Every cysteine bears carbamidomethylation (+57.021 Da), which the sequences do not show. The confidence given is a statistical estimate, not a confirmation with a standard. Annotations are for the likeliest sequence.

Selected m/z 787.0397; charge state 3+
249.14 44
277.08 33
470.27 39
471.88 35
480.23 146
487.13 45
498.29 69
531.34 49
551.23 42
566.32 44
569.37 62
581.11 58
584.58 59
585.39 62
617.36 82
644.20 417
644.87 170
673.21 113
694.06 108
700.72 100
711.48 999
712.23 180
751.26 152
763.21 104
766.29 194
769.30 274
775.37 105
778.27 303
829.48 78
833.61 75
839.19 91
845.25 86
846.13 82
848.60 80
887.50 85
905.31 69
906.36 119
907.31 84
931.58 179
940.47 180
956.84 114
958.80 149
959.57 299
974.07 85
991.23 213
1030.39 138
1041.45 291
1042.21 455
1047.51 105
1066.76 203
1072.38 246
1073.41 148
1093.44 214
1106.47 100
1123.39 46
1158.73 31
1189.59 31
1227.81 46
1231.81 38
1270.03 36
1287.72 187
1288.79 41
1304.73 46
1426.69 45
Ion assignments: 470.27 [a5], 480.23 [b5-H2O or b9++], 498.29 [b5], 531.34 [y4], 551.23 [b6-H2O], 569.37 [b6], 644.20 [y11++], 778.27 [b8-H2O], 931.58 [y16++ or a9], 959.57 [b9], 1093.44 [b20++], 1287.72 [y11], 1288.79 [y11 isotope]
Interpretation: (+26)-EGADVAINYLPSEEQDAQEVR (very low, 35%)
Neutral mass: 2358.097 Da

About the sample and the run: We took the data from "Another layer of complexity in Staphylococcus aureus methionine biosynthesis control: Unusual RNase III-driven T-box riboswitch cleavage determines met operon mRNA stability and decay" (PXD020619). Sample origin: Staphylococcus aureus subsp. aureus str. Newman. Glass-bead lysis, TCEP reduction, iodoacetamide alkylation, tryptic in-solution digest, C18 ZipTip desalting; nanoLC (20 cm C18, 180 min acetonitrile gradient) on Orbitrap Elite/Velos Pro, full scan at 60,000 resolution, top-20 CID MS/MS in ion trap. Experimental condition: strain: Newman; material: cells; medium: chemically defined medium without methionine; treatment: methionine addition after methionine deprivation; dose: 10 mM methionine. The protease used was trypsin. Fragment tolerance: 0.5 m/z.